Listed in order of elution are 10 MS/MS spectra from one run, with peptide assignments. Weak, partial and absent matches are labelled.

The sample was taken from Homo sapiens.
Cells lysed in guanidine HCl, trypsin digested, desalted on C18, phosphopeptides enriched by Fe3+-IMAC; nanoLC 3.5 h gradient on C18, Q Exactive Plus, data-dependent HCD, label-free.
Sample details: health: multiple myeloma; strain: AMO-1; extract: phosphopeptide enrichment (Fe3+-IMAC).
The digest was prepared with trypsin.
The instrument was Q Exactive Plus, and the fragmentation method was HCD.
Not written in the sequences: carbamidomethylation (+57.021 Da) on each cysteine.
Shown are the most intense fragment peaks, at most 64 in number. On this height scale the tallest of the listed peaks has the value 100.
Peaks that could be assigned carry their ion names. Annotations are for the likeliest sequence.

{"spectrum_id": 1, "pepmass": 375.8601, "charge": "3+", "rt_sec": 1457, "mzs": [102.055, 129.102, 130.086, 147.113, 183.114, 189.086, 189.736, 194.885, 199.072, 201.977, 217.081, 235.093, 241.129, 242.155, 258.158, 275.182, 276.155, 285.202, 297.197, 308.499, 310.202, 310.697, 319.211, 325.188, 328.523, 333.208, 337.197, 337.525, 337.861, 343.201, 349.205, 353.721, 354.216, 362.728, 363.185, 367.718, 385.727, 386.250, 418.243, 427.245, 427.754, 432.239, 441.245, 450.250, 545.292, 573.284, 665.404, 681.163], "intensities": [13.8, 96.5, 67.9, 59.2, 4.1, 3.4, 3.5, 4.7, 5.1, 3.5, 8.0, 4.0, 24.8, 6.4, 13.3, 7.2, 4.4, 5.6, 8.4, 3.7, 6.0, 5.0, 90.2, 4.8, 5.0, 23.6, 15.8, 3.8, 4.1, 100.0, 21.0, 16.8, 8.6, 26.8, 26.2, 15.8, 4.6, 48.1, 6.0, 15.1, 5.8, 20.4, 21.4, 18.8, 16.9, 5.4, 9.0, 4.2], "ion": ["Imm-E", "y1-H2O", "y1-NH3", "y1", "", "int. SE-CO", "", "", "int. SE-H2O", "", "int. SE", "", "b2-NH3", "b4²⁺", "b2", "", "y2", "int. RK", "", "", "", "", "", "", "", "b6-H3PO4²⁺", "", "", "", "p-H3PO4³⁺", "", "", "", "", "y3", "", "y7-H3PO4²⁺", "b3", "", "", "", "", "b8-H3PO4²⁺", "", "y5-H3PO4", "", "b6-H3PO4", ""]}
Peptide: TRKPS[Phospho]LSEK
Confidence in the match: 0.98
Calculated monoisotopic mass: 1124.5591 Da
From protein: Inositol 1,4,5-triphosphate receptor associated 2 (IRAG2, Q12912)
Order taken from the database: T1-R2, S5-L6

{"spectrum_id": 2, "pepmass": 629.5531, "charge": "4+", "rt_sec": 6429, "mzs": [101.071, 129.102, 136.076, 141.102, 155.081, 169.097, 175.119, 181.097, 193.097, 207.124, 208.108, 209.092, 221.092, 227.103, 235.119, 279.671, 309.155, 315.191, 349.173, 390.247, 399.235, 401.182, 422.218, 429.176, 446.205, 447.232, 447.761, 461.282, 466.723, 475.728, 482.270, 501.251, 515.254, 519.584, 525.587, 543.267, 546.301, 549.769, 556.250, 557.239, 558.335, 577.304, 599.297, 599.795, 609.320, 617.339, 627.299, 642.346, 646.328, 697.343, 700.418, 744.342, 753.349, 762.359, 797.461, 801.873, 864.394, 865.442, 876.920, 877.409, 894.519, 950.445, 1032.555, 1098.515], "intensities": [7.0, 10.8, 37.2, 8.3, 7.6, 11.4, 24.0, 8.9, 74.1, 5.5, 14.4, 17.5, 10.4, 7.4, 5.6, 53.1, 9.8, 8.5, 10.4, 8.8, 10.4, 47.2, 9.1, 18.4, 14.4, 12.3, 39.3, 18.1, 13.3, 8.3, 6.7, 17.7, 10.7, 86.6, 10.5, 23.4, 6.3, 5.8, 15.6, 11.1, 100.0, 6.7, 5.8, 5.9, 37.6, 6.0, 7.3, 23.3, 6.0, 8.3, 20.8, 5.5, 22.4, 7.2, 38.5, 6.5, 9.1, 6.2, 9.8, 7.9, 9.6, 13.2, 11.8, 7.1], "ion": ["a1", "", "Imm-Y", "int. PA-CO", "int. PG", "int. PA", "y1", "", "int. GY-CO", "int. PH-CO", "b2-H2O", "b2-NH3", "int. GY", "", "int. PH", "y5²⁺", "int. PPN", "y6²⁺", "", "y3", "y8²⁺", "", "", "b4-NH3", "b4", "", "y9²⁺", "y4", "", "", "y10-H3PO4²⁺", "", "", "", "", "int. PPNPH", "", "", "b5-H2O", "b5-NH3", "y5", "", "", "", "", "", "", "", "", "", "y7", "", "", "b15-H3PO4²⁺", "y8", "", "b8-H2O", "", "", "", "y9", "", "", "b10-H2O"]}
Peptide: QPGYQPPNPHPGPSS[Phospho]PPAAPASKR
Confidence in the match: 0.80
Also possible: QPGYQPPNPHPGPS[Phospho]SPPAAPASKR 0.10
Too few site-determining ions to place the modification firmly.
From protein: Ribonuclease P protein subunit p25 (RPP25, Q9BUL9)

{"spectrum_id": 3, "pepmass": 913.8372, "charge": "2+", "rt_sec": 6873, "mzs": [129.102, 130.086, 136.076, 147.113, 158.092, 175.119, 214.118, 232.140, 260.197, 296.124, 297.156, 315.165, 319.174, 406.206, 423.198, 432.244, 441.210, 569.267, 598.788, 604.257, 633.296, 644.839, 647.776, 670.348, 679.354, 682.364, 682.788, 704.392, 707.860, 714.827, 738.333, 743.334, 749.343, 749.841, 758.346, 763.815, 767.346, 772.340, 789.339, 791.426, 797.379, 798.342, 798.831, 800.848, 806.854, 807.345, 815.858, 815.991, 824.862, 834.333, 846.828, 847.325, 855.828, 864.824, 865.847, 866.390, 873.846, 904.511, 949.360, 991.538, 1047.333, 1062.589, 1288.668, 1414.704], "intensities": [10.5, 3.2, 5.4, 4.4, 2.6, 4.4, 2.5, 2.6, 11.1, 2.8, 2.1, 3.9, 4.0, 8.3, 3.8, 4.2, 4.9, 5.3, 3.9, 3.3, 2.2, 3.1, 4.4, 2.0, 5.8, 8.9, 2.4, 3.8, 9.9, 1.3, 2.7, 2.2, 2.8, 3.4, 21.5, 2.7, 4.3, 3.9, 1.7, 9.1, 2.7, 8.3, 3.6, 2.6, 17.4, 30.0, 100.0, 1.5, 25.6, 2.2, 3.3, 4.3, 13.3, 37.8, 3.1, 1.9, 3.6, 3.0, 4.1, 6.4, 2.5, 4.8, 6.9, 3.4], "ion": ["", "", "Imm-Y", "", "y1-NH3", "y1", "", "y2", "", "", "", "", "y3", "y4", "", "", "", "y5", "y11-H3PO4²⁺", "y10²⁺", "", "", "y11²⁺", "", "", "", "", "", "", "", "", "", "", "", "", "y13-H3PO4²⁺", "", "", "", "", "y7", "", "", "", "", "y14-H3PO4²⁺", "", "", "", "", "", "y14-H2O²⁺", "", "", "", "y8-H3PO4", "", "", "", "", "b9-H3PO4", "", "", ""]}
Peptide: DSYS[Phospho]SSRS[Phospho]DLYSSGR
Confidence in the match: 0.50
Also possible: DSY[Phospho]SSSRS[Phospho]DLYSSGR 0.15; DS[Phospho]YSSSRS[Phospho]DLYSSGR 0.10; DSYS[Phospho]SS[Phospho]RSDLYSSGR 0.10
Too few site-determining ions to place the modification firmly.
From protein: RNA-binding motif protein, X chromosome (RBMX, P38159)

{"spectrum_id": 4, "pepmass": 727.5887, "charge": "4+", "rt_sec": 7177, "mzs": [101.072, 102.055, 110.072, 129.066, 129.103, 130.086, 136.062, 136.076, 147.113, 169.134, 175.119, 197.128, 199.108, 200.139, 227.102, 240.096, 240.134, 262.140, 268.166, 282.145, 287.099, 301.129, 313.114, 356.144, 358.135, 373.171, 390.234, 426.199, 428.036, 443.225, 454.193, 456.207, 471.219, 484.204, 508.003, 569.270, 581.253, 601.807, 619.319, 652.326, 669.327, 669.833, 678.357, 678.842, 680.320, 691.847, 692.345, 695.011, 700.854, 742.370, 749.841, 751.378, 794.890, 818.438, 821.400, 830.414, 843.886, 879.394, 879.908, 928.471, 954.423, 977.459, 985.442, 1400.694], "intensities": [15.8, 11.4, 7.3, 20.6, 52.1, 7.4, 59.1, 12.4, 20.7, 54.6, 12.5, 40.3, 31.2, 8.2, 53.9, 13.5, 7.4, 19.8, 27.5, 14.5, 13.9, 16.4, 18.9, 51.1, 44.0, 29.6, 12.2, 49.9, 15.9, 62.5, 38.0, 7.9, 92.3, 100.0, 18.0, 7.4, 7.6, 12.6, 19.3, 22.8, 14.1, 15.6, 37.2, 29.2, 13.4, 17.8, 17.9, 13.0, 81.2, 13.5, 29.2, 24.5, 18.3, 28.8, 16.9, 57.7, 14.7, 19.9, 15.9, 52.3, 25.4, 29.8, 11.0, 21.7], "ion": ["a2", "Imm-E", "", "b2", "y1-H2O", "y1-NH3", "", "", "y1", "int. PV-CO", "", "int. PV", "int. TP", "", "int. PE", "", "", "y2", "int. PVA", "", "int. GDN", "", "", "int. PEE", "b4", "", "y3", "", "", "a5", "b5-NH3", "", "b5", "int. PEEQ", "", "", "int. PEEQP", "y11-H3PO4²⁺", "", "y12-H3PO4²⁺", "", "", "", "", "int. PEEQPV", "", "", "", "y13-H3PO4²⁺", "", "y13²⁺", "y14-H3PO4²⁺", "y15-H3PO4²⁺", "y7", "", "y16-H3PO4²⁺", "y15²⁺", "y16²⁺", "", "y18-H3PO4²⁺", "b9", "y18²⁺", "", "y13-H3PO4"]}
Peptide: AGDNIPEEQPVASTPTT[Phospho]VSDGENKKDK
Confidence in the match: 0.65
Also possible: AGDNIPEEQPVASTPTTVS[Phospho]DGENKKDK 0.25; AGDNIPEEQPVASTPT[Phospho]TVSDGENKKDK 0.10
Too few site-determining ions to place the modification firmly.
From protein: Thioredoxin-related transmembrane protein 2 (TMX2, Q9Y320)

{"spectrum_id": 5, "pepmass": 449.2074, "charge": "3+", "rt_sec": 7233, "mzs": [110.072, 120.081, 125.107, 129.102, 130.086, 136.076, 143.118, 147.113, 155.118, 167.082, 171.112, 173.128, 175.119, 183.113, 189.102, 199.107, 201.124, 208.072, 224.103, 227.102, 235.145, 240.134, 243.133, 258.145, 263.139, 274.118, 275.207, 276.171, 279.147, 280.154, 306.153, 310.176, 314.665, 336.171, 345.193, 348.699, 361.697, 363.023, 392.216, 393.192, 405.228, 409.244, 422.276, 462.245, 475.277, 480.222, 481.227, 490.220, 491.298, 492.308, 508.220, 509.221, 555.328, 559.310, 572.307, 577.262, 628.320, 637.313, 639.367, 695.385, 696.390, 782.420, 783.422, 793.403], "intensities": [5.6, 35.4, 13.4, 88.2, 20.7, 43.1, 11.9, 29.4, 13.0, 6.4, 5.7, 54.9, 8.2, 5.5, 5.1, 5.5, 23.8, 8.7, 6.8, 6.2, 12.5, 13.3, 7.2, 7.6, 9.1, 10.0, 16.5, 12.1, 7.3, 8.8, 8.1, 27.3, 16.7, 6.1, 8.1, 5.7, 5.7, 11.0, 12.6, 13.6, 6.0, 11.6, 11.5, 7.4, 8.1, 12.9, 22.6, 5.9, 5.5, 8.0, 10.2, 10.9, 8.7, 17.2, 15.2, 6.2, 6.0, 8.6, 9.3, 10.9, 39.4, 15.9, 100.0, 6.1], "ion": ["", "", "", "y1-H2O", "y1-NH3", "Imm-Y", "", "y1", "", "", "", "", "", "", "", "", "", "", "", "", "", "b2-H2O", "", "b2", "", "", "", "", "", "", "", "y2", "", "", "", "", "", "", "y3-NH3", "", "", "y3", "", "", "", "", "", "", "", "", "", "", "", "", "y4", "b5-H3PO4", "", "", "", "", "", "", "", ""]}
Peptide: KESYS[Phospho]VYVYK
Confidence in the match: 0.55
Also possible: KES[Phospho]YSVYVYK 0.35; KESY[Phospho]SVYVYK 0.05
Too few site-determining ions to place the modification firmly.

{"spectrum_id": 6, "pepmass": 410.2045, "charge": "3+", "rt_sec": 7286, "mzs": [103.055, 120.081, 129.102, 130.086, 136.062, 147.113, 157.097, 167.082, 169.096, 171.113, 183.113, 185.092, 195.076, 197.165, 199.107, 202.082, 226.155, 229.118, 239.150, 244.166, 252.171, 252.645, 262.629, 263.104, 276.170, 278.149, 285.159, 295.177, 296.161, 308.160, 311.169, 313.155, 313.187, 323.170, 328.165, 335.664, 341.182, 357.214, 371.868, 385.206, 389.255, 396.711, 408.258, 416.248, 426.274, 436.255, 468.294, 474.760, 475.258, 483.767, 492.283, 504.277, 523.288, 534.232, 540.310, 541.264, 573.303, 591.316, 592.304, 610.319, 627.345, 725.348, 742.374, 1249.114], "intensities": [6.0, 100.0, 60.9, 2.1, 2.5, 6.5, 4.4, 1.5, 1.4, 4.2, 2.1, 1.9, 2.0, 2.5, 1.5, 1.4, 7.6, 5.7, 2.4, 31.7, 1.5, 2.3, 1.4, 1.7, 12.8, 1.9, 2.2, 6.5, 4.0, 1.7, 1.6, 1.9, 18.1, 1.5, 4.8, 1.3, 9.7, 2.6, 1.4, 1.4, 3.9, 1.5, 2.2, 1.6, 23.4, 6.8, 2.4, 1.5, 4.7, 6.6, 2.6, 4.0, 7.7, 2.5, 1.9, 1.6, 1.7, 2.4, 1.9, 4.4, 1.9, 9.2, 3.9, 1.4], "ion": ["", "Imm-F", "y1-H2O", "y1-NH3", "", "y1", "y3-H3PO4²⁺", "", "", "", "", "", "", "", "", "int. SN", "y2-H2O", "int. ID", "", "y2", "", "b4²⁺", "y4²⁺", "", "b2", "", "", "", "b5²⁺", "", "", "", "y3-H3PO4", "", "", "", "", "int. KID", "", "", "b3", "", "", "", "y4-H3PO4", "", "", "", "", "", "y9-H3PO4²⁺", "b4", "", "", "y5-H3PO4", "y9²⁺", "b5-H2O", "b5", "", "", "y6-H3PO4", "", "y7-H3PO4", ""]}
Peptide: FKIDSNIS[Phospho]PK
Confidence in the match: 0.99
Calculated monoisotopic mass: 1227.5901 Da
From protein: ESF1 homolog (ESF1, Q9H501)
Order taken from the database: I7-S8

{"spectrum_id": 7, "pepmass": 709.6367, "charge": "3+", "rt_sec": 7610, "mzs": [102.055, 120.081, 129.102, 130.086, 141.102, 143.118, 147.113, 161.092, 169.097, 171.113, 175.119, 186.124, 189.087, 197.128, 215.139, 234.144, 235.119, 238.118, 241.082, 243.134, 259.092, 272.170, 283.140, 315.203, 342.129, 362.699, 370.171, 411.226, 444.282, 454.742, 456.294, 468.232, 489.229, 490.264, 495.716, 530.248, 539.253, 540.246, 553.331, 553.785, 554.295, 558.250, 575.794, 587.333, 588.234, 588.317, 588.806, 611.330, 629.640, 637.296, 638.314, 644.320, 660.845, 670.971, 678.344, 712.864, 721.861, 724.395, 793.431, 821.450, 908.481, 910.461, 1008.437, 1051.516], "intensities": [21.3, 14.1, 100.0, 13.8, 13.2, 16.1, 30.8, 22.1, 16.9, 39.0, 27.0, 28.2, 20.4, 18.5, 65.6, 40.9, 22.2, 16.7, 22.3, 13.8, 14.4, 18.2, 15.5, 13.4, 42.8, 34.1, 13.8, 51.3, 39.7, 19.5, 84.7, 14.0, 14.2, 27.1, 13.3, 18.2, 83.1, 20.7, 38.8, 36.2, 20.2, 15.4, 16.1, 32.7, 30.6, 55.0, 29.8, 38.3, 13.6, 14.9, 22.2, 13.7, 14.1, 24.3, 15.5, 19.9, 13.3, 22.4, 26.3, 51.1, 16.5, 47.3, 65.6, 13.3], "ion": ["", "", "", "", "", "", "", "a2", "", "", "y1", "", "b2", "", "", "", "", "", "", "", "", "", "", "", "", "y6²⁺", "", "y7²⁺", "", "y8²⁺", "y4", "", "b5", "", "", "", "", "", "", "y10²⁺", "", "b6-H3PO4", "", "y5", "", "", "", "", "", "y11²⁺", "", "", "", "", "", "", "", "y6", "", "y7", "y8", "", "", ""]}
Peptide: TSDGKS[Phospho]PTS[Phospho]PTSPHMPALR
Confidence in the match: 0.85
Calculated monoisotopic mass: 2125.8905 Da
From protein: Transcription factor SOX-5 (SOX5, P35711)
Order taken from the database: T1-S2, D3-K5, S6-T8, P10-T11, P16-L18

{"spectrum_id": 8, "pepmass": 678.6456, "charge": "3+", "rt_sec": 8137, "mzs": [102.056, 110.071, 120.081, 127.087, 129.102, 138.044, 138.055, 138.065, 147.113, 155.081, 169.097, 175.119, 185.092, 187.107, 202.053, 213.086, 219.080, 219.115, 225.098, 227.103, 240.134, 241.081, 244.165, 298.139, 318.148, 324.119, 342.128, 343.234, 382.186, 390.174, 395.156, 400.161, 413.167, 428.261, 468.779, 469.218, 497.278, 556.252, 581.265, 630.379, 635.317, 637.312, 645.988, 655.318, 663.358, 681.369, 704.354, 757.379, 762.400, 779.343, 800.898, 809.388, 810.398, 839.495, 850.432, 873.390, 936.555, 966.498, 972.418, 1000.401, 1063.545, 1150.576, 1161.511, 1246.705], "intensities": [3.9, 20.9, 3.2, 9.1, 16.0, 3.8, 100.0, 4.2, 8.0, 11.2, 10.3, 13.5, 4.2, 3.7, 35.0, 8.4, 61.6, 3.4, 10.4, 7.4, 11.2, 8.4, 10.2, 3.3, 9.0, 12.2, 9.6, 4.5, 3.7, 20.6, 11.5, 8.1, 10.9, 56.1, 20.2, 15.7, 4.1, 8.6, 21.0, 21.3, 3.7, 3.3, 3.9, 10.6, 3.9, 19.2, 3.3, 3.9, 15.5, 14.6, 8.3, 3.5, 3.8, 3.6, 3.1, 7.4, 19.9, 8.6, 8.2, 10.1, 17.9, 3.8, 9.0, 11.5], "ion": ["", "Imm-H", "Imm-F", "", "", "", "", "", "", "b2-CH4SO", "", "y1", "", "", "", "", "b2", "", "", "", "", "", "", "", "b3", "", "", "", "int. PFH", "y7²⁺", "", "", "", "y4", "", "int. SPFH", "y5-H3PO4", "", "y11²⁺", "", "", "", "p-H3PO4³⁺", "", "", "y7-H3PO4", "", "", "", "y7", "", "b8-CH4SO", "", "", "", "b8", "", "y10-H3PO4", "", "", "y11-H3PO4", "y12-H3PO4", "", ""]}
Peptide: AM[Oxidation]VSPFHSPPSTPSS[Phospho]PGVR
Confidence in the match: 0.95
Calculated monoisotopic mass: 2032.9078 Da
From protein: CapZ-interacting protein (RCSD1, Q6JBY9)
Order taken from the database: A1-M2, S4-S8, P9-T12, P13-S15, P16-V18

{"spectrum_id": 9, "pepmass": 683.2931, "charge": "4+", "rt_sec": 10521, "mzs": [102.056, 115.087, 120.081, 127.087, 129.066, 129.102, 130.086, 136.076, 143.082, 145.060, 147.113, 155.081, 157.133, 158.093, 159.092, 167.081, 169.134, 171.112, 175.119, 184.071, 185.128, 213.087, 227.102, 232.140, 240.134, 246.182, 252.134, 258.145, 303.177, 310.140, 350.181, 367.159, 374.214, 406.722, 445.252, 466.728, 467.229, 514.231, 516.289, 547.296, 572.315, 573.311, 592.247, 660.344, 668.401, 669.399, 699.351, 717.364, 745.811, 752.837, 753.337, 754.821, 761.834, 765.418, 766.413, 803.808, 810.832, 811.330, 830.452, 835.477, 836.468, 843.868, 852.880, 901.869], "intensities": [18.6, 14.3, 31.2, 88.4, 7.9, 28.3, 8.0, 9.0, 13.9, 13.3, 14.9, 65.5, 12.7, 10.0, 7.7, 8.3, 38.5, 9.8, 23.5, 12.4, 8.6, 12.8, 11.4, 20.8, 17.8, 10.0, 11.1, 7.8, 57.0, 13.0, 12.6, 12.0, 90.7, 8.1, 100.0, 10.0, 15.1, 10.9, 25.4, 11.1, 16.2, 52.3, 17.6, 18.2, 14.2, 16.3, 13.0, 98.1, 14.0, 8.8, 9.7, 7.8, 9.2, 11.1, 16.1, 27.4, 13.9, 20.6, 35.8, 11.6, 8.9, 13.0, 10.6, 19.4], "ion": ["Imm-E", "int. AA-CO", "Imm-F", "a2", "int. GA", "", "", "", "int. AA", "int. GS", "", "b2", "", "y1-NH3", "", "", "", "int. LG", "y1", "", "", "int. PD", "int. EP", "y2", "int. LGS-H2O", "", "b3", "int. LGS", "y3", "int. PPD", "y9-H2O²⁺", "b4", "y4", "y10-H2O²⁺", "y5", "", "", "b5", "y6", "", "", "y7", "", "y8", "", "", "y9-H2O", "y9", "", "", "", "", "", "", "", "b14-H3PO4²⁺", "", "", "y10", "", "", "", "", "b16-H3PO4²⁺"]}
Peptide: GPPDFS[Phospho]SDEEREPT[Phospho]PVLGSGAAAAGR
Confidence in the match: 0.40
Also possible: GPPDFSS[Phospho]DEEREPT[Phospho]PVLGSGAAAAGR 0.40; GPPDFS[Phospho]S[Phospho]DEEREPTPVLGSGAAAAGR 0.15
Too few site-determining ions to place the modification firmly.
From protein: Lamina-associated polypeptide 2, isoform alpha (TMPO, P42166)

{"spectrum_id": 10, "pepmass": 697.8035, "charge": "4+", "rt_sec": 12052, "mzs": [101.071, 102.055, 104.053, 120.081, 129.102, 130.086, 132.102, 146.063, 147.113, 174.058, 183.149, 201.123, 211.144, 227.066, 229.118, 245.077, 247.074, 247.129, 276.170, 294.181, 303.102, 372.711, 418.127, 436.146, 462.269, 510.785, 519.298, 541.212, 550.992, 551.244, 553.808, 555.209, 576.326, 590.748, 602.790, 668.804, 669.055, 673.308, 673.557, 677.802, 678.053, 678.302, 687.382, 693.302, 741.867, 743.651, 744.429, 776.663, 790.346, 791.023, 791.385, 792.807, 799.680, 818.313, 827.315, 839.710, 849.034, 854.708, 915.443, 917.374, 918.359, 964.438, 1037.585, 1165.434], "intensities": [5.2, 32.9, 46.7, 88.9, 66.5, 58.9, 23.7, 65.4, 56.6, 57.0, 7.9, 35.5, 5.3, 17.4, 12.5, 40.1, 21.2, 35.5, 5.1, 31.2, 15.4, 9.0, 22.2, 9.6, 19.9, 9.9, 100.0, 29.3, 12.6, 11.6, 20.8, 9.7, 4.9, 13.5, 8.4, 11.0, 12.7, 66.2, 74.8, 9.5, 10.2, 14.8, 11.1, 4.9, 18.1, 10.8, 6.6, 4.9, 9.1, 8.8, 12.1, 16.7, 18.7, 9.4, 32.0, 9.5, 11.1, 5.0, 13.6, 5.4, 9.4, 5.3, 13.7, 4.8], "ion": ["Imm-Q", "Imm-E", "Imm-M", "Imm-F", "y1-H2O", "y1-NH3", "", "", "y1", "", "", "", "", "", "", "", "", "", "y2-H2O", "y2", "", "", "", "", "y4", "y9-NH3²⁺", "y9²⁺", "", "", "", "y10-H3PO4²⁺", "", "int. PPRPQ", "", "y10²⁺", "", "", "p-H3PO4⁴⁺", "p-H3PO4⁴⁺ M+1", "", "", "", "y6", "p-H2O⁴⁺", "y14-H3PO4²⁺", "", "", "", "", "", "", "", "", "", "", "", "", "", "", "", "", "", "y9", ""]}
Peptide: MEDLDQS[Phospho]PLVSSSDS[Phospho]PPRPQPAFK
Confidence in the match: 0.80